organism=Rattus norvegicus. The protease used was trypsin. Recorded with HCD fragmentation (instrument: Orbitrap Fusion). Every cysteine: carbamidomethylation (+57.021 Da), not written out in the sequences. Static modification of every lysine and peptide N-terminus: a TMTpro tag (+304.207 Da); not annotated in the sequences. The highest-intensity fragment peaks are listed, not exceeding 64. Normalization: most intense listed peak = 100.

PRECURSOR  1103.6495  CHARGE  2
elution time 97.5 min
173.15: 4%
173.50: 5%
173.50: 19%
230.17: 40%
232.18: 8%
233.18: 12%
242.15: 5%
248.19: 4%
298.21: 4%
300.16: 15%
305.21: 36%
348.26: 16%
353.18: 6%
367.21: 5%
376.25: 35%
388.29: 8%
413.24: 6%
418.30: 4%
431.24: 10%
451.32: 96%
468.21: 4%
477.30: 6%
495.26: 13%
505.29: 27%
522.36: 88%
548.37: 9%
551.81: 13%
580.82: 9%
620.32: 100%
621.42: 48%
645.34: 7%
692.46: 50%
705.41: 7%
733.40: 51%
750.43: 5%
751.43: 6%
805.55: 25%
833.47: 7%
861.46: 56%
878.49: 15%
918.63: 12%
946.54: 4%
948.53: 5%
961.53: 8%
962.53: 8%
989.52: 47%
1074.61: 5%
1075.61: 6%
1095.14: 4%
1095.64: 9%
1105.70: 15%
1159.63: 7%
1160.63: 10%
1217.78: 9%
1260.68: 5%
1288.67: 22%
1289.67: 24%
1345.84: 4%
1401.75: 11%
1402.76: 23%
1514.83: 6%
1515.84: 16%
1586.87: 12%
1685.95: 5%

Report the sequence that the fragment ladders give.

With m/z 1103.6495 and charge 2+, the precursor has a neutral mass of 2205.284 Da.

y ions read from the C-terminal end; the starting point is water plus a proton (19.018):
y1 451.32: +432.30 = K(+304.21)
y2 522.36: +71.04 = A
y3 621.42: +99.06 = V
y4 692.46: +71.04 = A
y5 805.55: +113.09 = L/I
y6 918.63: +113.08 = L/I
y? 1217.78: +299.15 = a gap, perhaps L/I + W
y? 1345.84: +128.06 = Q
From the final y ion to the full peptide (MH+): 860.45 = residues not identified by this step

b series read N-terminus first; origin at a proton (1.007):
b1 376.25: +375.24 = A with the terminal +304.21
b2 505.29: +129.04 = E
b3 620.32: +115.03 = D
b4 733.40: +113.08 = L/I
b5 861.46: +128.06 = Q
b6 989.52: +128.06 = Q
b8 1159.63: +170.11 = a gap, perhaps A + V, or G + L/I
b9 1288.67: +129.04 = E
b10 1401.75: +113.08 = L/I
b11 1514.83: +113.08 = L/I

From these steps alone: AEDLQQ{170.11}ELLAVAK. Any L could be I.

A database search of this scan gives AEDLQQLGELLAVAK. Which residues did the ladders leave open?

Gap 170.11 -> LG (170.106)
Its calculated mass is 2205.287 Da, and the precursor gives 2205.284.

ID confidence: 99%
Ions assigned: 242.15: internal-LQ, 298.21: internal-LLA, 300.16: internal-LGE, 305.21: whole tag, 348.26: a1+, 376.25: b1+, 413.24: internal-LGEL, 451.32: y1+, 477.30: a2+, 505.29: b2+, 522.36: y2+, 620.32: b3+, 621.42: y3+, 692.46: y4+, 705.41: a4+, 733.40: b4+, 805.55: y5+, 833.47: a5+, 861.46: b5+, 918.63: y6+, 961.53: a6+, 962.53: a6+ isotope, 989.52: b6+, 1095.14: parent-NH3++, 1159.63: b8+, 1160.63: b8+ isotope, 1217.78: y9+, 1260.68: a9+, 1288.67: b9+, 1289.67: b9+ isotope, 1345.84: y10+, 1401.75: b10+, 1514.83: b11+